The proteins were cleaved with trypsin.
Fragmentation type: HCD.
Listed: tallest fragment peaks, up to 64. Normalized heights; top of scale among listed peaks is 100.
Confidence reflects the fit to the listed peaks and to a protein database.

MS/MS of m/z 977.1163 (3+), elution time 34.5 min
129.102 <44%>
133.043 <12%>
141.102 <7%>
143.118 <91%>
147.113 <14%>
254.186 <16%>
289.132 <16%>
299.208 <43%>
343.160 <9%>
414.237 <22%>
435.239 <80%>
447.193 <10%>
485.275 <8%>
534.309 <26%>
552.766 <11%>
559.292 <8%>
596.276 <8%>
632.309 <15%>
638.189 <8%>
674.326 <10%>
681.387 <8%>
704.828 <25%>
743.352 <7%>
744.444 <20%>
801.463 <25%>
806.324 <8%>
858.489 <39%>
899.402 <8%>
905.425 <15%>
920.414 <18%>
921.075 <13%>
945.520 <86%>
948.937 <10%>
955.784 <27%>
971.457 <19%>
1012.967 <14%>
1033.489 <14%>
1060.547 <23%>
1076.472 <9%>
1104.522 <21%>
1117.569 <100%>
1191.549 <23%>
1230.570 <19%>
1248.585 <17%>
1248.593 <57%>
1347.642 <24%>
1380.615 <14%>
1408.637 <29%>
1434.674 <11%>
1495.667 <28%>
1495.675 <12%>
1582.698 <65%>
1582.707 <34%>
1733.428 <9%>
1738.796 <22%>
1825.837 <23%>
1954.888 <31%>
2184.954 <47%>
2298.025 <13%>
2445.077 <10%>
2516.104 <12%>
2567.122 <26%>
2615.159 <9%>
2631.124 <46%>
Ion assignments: {"y1 +K": 147.11, "y3 +C[Carbamidomethyl]K": 435.24, "y4 +V": 534.31, "y6 +PL": 744.44, "y7 +G": 801.46, "y8 +G": 858.49, "y9 +S": 945.52, "y10 +D": 1060.55, "y11 +G": 1117.57, "y11^2": 559.29, "y13 +C[Carbamidomethyl]M": 1408.64, "y13^2": 704.83, "y14 +S": 1495.67, "y15 +S": 1582.71, "y17 +GV": 1738.80, "y18 +S": 1825.84, "y19^2 +A": 948.94, "y21^2 +AG": 1012.97, "y22 +C[Carbamidomethyl]": 2184.95, "y23 +I": 2298.03, "y24 +M[Oxidation]": 2445.08, "y25 +A": 2516.10, "y26 +D": 2631.12, "y27^3 +K": 920.41, "b2 +[Carbamidomethyl]-IK": 299.21, "b3 +D": 414.24, "b4 +A": 485.28, "b5 +M[Oxidation]": 632.31, "b7 +IC[Carbamidomethyl]": 905.43, "b9 +AG": 1033.49, "b10 +A": 1104.52, "b10^2": 552.77, "b11 +S": 1191.55, "b11^2": 596.28, "b12 +G": 1248.59, "b13 +V": 1347.64, "b13^2": 674.33, "b14 +S": 1434.67, "y1-18": 129.10, "b2-18^2": 141.10, "b12-18": 1230.57, "a1": 143.12, "prec-64^3": 955.78, "internal C[Carbamidomethyl]K": 289.13, "internal DAM[Oxidation]I": 447.19, "immonium C(cam)": 133.04}
Top candidate: [Carbamidomethyl]-IKDAM[Oxidation]IC[Carbamidomethyl]AGASGVSSC[Carbamidomethyl]MGDSGGPLVC[Carbamidomethyl]KK 0.50; else IK[Carbamidomethyl]DAM[Oxidation]IC[Carbamidomethyl]AGASGVSSC[Carbamidomethyl]MGDSGGPLVC[Carbamidomethyl]KK 0.25
Neutral mass: 2928.327 Da